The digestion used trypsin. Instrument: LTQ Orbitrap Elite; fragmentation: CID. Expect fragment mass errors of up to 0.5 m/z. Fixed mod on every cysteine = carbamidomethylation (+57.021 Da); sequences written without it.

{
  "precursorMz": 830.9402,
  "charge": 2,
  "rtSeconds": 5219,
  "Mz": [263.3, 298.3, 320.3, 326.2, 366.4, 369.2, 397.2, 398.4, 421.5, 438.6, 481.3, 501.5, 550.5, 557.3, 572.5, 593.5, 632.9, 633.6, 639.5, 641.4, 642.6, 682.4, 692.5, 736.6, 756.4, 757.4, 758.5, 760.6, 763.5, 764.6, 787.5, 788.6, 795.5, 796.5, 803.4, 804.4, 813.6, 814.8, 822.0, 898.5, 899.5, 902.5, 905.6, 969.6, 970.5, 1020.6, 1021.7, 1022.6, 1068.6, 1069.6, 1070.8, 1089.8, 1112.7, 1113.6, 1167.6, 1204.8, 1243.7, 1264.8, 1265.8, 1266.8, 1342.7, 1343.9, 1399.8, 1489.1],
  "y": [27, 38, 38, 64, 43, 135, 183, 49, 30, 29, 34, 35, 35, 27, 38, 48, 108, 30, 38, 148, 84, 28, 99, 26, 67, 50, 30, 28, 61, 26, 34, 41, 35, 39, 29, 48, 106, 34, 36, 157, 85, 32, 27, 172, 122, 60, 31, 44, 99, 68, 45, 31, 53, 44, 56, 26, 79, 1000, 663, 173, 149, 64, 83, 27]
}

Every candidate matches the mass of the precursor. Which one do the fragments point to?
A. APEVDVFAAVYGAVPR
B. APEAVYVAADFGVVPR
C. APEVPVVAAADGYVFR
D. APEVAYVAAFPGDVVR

C; APEVPVVAAADGYVFR.

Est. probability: 99%
Marked peaks: 298.3 -> b_3 | 369.2 -> a_4 | 397.2 -> b_4 | 398.4 -> b_4+i | 421.5 -> y_3 | 593.5 -> b_6 | 632.9 -> y_12(2+) | 641.4 -> y_5 | 692.5 -> b_7 | 756.4 -> y_6 | 763.5 -> b_8 | 764.6 -> b_8+i | 795.5 -> y_15(2+) | 822.0 -> p-H2O(2+) | 898.5 -> y_8 | 899.5 -> y_8+i | 905.6 -> b_10 | 969.6 -> y_9 | 970.5 -> y_9+i | 1020.6 -> b_11 | 1021.7 -> b_11+i | 1068.6 -> y_10 | 1069.6 -> y_10+i | 1167.6 -> y_11 | 1264.8 -> y_12 | 1265.8 -> y_12+i